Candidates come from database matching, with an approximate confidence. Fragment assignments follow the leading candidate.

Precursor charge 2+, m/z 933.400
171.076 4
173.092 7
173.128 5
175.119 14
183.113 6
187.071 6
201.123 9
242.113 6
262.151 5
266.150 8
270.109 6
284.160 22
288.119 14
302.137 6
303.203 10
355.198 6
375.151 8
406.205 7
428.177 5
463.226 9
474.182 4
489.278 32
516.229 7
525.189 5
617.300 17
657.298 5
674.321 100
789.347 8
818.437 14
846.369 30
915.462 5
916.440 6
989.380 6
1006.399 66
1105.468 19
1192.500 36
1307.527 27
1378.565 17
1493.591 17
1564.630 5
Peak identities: 674.321 (y8); 1006.399 (y11); 846.369 (y10); 1307.527 (y14); 284.160 (b3-H2O); 1105.468 (y12); 1378.565 (y15); 617.300 (y7); 1493.591 (y16); 175.119 (y1); 288.119 (int. TAD); 201.123 (b2); 463.226 (y5); 789.347 (y9); 375.151 (int. STAD); 406.205 (y4); 173.092 (int. TA); 270.109 (int. DGP); 187.071 (int. AD); 355.198 (b4-H2O); 183.113 (b2-H2O); 302.137 (int. DSV); 989.380 (y11-NH3); 262.151 (y2); 1564.630 (y17); 173.128 (a2); 657.298 (y8-NH3)
Proposed sequence: LSTADADSVC[Carbamidomethyl]GDGPGGGSSR (high)
Modified residues: carbamidomethylation on C10
Matched intensity: 76%
Protein match: Myotubularin-related protein 5 isoform X1 (LOC118271233, A0A9R0DR61)
Position in protein: 1330-1349
Protein's organism: Spodoptera frugiperda
Order not shown by the fragments: L1-S2, D7-S8, P14-G15, G17-S18

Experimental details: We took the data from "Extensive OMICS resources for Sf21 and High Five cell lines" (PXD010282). Organisms in this study: Spodoptera frugiperda and Trichoplusia ni. Conditions of this sample: strain: Sf21; material: cells; extract: tryptic peptides, high pH reversed-phase prefractionated; method: MaxQuant Andromeda peak list, HCD FTMS. The proteins had been digested by trypsin. Note that fragments of known charge are reported as if singly charged.